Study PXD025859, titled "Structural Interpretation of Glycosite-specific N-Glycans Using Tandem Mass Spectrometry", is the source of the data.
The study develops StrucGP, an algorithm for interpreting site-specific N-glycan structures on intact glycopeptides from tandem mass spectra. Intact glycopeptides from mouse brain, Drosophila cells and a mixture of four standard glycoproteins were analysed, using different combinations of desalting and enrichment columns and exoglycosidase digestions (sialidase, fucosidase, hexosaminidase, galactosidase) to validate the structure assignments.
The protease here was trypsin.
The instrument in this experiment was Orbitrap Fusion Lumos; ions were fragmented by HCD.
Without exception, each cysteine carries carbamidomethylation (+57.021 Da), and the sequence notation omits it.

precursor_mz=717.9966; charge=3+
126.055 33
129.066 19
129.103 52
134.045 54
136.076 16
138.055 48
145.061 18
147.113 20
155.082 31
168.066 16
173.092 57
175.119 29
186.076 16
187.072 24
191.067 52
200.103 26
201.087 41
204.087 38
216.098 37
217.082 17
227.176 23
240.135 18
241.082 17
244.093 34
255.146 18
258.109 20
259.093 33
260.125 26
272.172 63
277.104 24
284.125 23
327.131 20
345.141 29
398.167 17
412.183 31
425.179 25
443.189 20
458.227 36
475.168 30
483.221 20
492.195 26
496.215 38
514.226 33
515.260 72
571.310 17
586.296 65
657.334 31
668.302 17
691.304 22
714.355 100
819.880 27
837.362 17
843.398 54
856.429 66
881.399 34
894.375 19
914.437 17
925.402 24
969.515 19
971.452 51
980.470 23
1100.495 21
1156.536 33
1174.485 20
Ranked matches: {"GGEGAAAPGEQAGGAGAEGAAGGEPR": "99%"}
PTMs: none | Formula: C85H134N30O36 | Monoisotopic mass: 2150.9577 Da | Precursor mass error: +4.8 ppm | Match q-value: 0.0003 | Source protein: Myristoylated alanine-rich C-kinase substrate (Marcks, P26645) | Residues: 194-219 | Taxon: Mus musculus | Termini: one end was not made by the enzyme
Peak identities:
- 175.12: y1
- 272.17: y2
- 515.26: y5
- 586.30: y6
- 657.33: y7
- 714.36: y8
- 843.40: y9
- 914.44: y10
- 971.45: y11
- 1156.54: y14
- 819.88: y19++
- 244.09: b3
- 443.19: b6
- 514.23: b7
- 668.30: b9
- 925.40: b11
- 255.15: y2-NH3
- 425.18: b6-H2O
- 496.22: b7-H2O
- 216.10: a3
- 129.07: int. GA
- 155.08: int. PG
- 173.09: int. AE-CO
- 187.07: int. GE
- 200.10: int. QA
- 201.09: int. AE
- 240.14: int. AAP
- 258.11: int. EQ
- 284.13: int. PGE
- 412.18: int. PGEQ
- 483.22: int. PGEQA